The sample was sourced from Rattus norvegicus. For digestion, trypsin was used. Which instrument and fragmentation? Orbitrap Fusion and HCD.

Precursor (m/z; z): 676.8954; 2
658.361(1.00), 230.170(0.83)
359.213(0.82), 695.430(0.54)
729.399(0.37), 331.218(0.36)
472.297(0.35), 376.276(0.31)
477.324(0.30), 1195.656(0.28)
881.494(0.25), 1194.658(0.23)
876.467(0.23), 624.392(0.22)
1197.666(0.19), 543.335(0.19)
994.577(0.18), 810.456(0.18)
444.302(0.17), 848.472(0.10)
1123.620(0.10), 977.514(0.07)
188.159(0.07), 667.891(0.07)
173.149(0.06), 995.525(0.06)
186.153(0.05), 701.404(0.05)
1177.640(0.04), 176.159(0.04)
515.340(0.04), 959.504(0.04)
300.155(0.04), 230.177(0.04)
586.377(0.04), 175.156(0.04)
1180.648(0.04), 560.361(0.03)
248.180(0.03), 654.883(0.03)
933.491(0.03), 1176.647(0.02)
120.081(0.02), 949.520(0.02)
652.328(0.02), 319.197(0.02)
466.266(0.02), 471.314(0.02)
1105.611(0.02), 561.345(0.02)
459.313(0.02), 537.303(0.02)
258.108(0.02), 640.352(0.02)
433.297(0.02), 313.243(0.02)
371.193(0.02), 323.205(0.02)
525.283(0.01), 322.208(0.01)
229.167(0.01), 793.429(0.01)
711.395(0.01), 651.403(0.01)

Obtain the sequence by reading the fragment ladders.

From precursor m/z 676.8954 and charge 2+, the neutral mass comes to 1351.776 Da.

The y-ion series, read from the C-terminus, with a start of 19.018 (water plus a proton):
y1 376.276: +357.258 = K(+229.16)
y2 477.324: +101.048 = T
y3 624.392: +147.068 = F
y4 695.430: +71.038 = A
y5 810.456: +115.026 = D
y6 881.494: +71.038 = A
y7 994.577: +113.083 = L/I
From the last y ion up to MH+: 358.21 = E with the terminal +229.16

b series, N-terminal end first, starting from the mass of a proton (1.007):
b1 359.213: +358.206 = E with the terminal +229.16
b2 472.297: +113.084 = L/I
b3 543.335: +71.038 = A
b4 658.361: +115.026 = D
b5 729.399: +71.038 = A
b6 876.467: +147.068 = F
b7 977.514: +101.047 = T
From the end of the b ladder to the whole peptide (MH+, less water): 357.26 = K(+229.16)

The matched sequence, (+229.16)-EIADAFTK(+229.16), has a theoretical mass of 1351.775 Da. Caveat: nothing in these steps tells L from I.

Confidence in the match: near certain
Ions assigned: 376.276: y1, 477.324: y2, 624.392: y3, 695.430: y4, 810.456: y5, 881.494: y6, 994.577: y7, 359.213: b1, 472.297: b2, 543.335: b3, 658.361: b4, 729.399: b5, 876.467: b6, 977.514: b7, 459.313: y2-H2O, 793.429: y5-NH3, 640.352: b4-H2O, 711.395: b5-H2O, 959.504: b7-H2O, 331.218: a1, 444.302: a2, 515.340: a3, 701.404: a5, 848.472: a6, 949.520: a7, 667.891: parent-H2O^2, 258.108: int. ADA, 300.155: int. IAD, 371.193: int. IADA, 120.081: immonium F, 230.170: whole tag